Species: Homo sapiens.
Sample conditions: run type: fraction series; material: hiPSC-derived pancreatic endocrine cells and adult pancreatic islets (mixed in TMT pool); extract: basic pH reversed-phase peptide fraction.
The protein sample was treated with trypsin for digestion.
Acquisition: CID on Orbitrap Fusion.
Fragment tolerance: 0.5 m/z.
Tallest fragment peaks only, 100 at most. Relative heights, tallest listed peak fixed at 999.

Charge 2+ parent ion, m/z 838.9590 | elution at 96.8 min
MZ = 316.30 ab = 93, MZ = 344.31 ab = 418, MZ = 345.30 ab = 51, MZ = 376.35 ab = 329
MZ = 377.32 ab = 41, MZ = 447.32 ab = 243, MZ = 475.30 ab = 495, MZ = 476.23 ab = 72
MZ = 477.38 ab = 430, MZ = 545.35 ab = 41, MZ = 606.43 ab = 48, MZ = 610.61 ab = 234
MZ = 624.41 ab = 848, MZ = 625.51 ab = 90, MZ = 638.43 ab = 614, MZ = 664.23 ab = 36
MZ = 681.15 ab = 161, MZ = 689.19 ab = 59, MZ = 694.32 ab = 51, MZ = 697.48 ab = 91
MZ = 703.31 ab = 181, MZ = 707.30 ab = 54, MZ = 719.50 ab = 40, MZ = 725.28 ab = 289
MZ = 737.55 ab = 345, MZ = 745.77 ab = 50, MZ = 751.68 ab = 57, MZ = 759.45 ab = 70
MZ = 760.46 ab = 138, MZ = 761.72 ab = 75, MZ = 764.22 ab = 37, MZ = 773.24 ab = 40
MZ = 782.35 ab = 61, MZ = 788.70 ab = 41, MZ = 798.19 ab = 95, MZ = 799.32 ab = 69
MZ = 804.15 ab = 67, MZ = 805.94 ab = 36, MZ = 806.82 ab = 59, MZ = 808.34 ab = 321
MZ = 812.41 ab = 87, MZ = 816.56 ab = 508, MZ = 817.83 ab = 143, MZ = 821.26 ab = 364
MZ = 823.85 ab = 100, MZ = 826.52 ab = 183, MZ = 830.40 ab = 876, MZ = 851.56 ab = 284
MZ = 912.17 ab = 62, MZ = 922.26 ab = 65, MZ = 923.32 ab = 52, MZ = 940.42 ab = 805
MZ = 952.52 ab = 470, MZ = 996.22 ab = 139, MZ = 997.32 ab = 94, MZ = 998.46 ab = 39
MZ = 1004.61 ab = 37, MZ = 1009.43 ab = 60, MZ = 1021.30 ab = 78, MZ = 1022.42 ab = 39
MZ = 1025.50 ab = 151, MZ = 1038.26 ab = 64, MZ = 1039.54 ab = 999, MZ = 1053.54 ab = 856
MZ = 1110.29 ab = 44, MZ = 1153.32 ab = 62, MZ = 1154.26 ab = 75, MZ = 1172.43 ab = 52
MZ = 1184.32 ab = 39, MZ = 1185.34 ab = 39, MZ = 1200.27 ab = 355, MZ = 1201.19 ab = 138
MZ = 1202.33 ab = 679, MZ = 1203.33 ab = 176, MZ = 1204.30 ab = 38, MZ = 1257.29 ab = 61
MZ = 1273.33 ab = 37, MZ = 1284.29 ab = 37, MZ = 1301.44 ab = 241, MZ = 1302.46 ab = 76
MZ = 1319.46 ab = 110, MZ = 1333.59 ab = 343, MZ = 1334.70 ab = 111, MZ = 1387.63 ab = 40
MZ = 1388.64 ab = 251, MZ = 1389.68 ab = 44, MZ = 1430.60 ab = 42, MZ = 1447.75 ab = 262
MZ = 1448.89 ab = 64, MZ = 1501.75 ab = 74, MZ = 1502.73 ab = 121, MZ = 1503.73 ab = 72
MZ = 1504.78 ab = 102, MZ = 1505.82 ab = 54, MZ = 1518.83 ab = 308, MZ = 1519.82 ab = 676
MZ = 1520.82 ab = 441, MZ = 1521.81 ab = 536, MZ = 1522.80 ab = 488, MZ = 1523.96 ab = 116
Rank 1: [+229.1629]-NMYSTNIFTK[+229.1629]
Assignment confidence: high, 99%
Mods: a TMT 6/10/11-plex tag on the N-terminus and a TMT 6/10/11-plex tag on K10 | Chemical formula: C70[13C]8H123N15[15N]2O21S | Explained intensity: 53% | Source protein: Arylsulfatase B (ARSB, P15848) | Residues: 208-217 | Taxon: Homo sapiens
Marked peaks: 316.30: a1, 344.31: b1, 376.35: y1, 377.32: y1 isotope, 447.32: a2, 475.30: b2, 476.23: b2 isotope, 477.38: y2, 606.43: y3-H2O, 624.41: y3, 625.51: y3 isotope, 638.43: b3, 697.48: a4, 707.30: b4-H2O, 719.50: y4-H2O, 725.28: b4, 737.55: y4, 808.34: b5-H2O, 826.52: b5, 830.40: precursor-H2O 2+, 851.56: y5, 940.42: b6, 952.52: y6, 1025.50: a7, 1039.54: y7, 1053.54: b7, 1301.44: b9, 1302.46: b9 isotope, 1333.59: y9, 1334.70: y9 isotope